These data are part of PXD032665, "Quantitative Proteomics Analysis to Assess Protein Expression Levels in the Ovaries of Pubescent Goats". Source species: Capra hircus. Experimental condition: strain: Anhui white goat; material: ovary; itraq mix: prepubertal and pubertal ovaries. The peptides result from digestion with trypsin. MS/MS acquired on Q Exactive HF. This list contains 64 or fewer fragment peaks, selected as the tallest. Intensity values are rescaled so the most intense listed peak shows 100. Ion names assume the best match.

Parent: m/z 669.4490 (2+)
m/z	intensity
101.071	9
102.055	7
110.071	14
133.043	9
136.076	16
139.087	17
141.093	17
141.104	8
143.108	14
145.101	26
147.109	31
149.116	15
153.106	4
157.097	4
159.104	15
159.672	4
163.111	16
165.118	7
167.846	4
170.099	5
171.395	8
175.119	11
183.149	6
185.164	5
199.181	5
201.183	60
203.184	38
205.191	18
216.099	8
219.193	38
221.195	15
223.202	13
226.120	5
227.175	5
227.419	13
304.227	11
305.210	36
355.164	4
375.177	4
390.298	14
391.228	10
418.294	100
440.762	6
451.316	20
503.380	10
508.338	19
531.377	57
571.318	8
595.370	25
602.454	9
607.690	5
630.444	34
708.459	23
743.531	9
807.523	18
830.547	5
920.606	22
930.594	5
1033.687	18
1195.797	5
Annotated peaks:
418.294,b1
531.377,b2
305.210,whole tag
630.444,b3
595.370,y3
708.459,y4
920.606,y6
451.316,y1
508.338,y2
807.523,y5
390.298,a1
503.380,a2
602.454,a3
743.531,b4
Assignment: (itraq8)-ILVLSGK(itraq8) 98%
PTMs: an iTRAQ 8-plex tag on the N-terminus and an iTRAQ 8-plex tag on K7
Share of listed intensity explained: 41%
Backbone bonds with an ion: 6 of 6
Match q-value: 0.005
Protein: Cytosolic Fe-S cluster assembly factor NUBP1 (NUBP1, A0A452DNB6)
Protein's organism: Capra hircus
Stretches of unproven order: none